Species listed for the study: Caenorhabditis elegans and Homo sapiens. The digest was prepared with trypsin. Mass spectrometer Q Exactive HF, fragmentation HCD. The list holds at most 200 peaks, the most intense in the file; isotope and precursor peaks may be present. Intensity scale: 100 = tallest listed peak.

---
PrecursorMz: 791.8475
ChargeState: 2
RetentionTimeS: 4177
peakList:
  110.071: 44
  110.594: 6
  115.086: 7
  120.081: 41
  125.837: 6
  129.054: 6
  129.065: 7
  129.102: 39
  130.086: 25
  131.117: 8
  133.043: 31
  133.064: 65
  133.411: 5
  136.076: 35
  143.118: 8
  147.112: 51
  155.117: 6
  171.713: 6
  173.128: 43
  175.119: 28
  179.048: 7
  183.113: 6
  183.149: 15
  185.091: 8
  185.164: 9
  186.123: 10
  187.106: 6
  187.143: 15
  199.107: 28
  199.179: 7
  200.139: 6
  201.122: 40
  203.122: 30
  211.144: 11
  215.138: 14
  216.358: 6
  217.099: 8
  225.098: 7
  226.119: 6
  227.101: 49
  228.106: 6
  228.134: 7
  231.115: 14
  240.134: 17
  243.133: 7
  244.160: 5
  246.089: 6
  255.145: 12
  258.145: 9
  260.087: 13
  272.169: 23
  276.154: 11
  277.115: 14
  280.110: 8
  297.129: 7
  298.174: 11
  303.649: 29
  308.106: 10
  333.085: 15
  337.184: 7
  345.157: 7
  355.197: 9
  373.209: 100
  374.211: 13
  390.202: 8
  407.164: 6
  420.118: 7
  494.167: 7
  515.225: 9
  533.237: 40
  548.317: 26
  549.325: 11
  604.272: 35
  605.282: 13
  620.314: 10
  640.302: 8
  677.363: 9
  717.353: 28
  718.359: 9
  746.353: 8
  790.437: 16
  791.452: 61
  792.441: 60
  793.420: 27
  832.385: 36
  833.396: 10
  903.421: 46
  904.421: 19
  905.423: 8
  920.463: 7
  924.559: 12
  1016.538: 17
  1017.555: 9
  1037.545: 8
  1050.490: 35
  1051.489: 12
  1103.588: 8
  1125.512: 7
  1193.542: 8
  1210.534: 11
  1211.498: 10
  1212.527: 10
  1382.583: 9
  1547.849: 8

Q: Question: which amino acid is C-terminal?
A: Lysine [K].

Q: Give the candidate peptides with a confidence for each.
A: LSGDC[Carbamidomethyl]FADLAC[Carbamidomethyl]PEK 99%

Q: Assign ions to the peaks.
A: 120.081 imm. F; 129.102 y1-H2O; 130.086 y1-NH3; 133.043 imm. C(cam); 147.112 y1; 173.128 a2; 183.113 b2-H2O; 201.122 b2; 240.134 b3-H2O; 258.145 b3; 260.087 internal SGD; 276.154 y2; 333.085 internal GDC[Carbamidomethyl]; 345.157 internal LAC[Carbamidomethyl]; 355.197 y3-H2O; 373.209 y3; 374.211 y3 13C; 420.118 internal SGDC[Carbamidomethyl]; 494.167 internal DC[Carbamidomethyl]FA; 515.225 y4-H2O; 533.237 y4; 604.272 y5; 717.353 y6; 718.359 y6 13C; 832.385 y7; 833.396 y7 13C; 903.421 y8; 904.421 y8 13C; 905.423 y8 13C2; 1050.490 y9; 1051.489 y9 13C; 1210.534 y10; 1382.583 y12

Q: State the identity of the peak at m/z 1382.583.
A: At m/z 1382.583 the ion is y12, which denotes the last 12 residues (GDCFADLACPEK), charge 1+.

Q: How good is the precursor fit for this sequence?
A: Computed m/z 791.8474, giving +0.1 ppm error.

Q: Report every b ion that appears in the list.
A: b2 and b3.